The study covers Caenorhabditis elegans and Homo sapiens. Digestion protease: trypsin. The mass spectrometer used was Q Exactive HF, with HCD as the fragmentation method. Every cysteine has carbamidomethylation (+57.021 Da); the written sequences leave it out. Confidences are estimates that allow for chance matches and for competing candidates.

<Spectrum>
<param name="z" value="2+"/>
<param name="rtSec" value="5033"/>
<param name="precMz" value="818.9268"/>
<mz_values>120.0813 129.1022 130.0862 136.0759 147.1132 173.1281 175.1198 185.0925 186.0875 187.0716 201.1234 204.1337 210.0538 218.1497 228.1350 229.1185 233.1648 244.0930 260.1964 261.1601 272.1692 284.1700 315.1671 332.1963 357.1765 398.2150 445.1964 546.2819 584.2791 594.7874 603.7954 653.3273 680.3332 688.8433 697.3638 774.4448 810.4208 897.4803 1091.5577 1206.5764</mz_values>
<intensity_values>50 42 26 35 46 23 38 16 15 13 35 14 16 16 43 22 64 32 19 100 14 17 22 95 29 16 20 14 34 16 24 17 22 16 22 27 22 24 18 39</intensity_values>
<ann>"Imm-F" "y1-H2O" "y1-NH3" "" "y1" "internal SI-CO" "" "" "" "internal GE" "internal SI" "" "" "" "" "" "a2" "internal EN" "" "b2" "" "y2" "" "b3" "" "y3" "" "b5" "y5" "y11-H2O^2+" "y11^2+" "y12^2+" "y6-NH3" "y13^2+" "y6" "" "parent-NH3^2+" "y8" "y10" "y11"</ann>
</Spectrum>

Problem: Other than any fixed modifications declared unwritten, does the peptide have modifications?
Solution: Yes, this peptide has deamidation on N5.

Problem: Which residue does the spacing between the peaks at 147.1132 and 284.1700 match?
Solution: The spacing of 137.0568 matches histidine (H), whose residue mass is 137.0589.

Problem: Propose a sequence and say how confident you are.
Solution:
* IFAVN(+0.98)GHSIIGENHK	99%

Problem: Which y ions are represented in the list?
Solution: y1, y2, y3, y5, y6, y8, y10, y11, y12 and y13.

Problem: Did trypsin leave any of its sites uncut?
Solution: It has none.

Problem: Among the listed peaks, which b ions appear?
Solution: b2, b3 and b5.